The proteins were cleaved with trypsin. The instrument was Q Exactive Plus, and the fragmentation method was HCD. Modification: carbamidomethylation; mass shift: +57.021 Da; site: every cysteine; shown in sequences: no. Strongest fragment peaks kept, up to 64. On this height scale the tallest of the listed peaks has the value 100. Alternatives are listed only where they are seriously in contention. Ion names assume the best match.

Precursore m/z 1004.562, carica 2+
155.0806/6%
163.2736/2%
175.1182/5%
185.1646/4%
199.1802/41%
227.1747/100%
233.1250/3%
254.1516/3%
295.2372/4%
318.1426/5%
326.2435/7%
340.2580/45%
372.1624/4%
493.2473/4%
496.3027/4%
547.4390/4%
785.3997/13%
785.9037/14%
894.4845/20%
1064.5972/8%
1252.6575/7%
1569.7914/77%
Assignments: y_1 175.1182, y_4 496.3027, y_8 894.4845, y_10 1064.5972, y_12 1252.6575, y_15 1569.7914, y_15²⁺ 785.3997, b_2 227.1747, b_3 340.2580, a_2 199.1802, internal PG 155.0806, internal VPG 254.1516, internal PGY 318.1426, internal IIV 326.2435, y_15²⁺+i 785.9037
Rank 1: IIIVPGYGMAVAQAQHALR, 90%
Elemental formula: C91H150N26O23S | Explained intensity: 93% | Bonds covered: 8 of 18 | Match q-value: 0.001 | Residues whose order the peaks leave open: P5-Y7, G8-M9, A10-V11, A12-Q15, H16-L18